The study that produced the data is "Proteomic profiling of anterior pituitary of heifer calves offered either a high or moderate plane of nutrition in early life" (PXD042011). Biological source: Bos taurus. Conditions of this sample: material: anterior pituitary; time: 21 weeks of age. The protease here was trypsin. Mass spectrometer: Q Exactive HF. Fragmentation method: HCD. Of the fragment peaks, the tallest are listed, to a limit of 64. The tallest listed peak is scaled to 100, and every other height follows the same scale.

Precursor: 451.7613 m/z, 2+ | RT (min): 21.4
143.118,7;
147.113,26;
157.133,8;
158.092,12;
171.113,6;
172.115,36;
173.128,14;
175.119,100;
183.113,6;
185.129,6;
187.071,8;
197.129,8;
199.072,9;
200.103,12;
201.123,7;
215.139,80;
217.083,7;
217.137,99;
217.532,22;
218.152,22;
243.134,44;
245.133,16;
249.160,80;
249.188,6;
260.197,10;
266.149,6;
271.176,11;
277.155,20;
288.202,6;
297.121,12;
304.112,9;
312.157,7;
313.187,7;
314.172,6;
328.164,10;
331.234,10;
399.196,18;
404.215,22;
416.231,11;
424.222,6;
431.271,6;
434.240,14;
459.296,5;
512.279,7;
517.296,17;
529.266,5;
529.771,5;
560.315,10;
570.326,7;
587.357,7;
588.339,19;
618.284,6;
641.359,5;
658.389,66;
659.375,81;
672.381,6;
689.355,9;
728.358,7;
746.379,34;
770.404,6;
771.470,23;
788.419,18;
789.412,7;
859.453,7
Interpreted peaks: 147.113 is y1; 217.137 is a2; 245.133 is b2; 260.197 is y2; 313.187 is int LAQ; 328.164 is int AQQ; 331.234 is y3; 399.196 is int AQQA; 459.296 is y4; 570.326 is y5-NH3; 587.357 is y5; 641.359 is y6-NH3; 658.389 is y6; 771.470 is y7
Peptide matches:
1. MLAQQAIK, 99%
Calculated mass: 901.5055 Da
Precursor error: +2.8 ppm
Matched intensity: 26%
Bond coverage: 7 of 7
Observed mass: 901.508 Da
Further peaks fit a co-eluting peptide: YLESLGEEQRK [z=3] - 277.155 is b2; 431.271 is y3; 560.315 is y4; 689.355 is y5; 746.379 is y6